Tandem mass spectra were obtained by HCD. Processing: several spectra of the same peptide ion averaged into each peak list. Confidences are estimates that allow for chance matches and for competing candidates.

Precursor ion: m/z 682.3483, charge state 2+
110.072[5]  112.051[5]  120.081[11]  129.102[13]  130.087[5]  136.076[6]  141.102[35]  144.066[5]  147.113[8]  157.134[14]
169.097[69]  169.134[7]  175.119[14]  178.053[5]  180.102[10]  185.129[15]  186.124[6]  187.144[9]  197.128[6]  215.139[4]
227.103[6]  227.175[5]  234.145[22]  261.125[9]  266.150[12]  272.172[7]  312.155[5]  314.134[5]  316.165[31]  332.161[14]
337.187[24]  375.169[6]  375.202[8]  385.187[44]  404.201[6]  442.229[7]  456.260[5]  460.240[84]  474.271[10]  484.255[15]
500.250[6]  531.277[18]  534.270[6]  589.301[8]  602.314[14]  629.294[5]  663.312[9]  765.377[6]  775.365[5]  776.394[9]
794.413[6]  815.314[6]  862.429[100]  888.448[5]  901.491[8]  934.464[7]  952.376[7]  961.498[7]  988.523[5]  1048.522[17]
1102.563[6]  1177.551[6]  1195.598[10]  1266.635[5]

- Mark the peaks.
  147.113 [y1 +K], 234.145 [y2 +S], 460.240 [y4 +PE], 531.277 [y5 +A], 602.314 [y6 +A], 765.377 [y7 +Y], 862.429 [y8 +P], 961.498 [y9 +V], 1048.522 [y10 +S], 1195.598 [y11 +F], 1266.635 [y12 +A], 169.097 [b2 +PA], 316.165 [b3 +F], 129.102 [y1-H2O], 130.087 [y1-NH3], 442.229 [y4-H2O], 589.301 [y11-H2O++], 385.187 [b4-H2O], 484.255 [b5-H2O], 141.102 [a2], 169.134 [int(VP-CO)], 197.128 [int(VP)], 227.103 [int(PE)], 261.125 [int(PY)], 314.134 [int(PES)], 332.161 [int(PYA)], 500.250 [int(PYAAP)], 629.294 [int(PYAAPE)], 120.081 [F immonium], 136.076 [Y immonium]

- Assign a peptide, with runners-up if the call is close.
  PAFSVPYAAPESK (very high)

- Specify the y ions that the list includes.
  y1, y2, y4, y5, y6, y7, y8, y9, y10, y11 and y12.

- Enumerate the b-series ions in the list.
  b2 and b3.

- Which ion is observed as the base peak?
  You are looking at y8 at m/z 862.429, which corresponds to the last 8 residues (PYAAPESK), charge 1+.